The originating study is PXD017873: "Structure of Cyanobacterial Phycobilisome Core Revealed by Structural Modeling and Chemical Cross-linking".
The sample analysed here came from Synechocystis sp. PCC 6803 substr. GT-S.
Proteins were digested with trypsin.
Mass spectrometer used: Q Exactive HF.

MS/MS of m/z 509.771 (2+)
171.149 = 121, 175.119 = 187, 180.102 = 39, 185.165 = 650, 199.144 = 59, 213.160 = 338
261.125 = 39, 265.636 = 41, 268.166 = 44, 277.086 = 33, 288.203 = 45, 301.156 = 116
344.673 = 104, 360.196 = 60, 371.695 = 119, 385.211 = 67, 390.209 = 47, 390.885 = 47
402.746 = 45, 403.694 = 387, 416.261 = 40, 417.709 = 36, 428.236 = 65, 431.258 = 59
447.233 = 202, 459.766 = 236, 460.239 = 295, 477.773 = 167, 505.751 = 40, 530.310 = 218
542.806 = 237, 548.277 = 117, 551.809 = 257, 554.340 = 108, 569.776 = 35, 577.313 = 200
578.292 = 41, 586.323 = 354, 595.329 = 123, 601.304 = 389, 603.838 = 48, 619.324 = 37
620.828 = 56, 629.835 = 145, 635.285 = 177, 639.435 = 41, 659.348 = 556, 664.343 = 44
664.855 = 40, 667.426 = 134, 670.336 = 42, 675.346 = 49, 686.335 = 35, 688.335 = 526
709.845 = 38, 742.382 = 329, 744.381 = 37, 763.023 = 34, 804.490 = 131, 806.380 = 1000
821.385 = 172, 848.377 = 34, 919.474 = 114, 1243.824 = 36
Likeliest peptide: VLM[+15.9949]ENQLR 0.99
Mods: oxidation on M3
Chemical formula: C42H75N13O14S
Calculated mass: 1017.5277 Da
Explained intensity: 48%
Bond coverage: 7 of 7
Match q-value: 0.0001
Organism: Synechocystis sp.
Residues whose order the peaks leave open: none
Fragment ions: y(1) 175.12; a(2) 185.17; b(2) 213.16; int. LM[+15.9949] 261.13; int. M[+15.9949]E 277.09; y(2) 288.20; b(3) 360.20; y(6)-CH4SO^2 371.70; y(6)^2 403.69; y(3) 416.26; y(7)-CH4SO^2 428.24; y(7)^2 460.24; prec-CH4SO^2 477.77; y(4) 530.31; y(5) 659.35; y(6)-CH4SO 742.38; y(6) 806.38; y(7) 919.47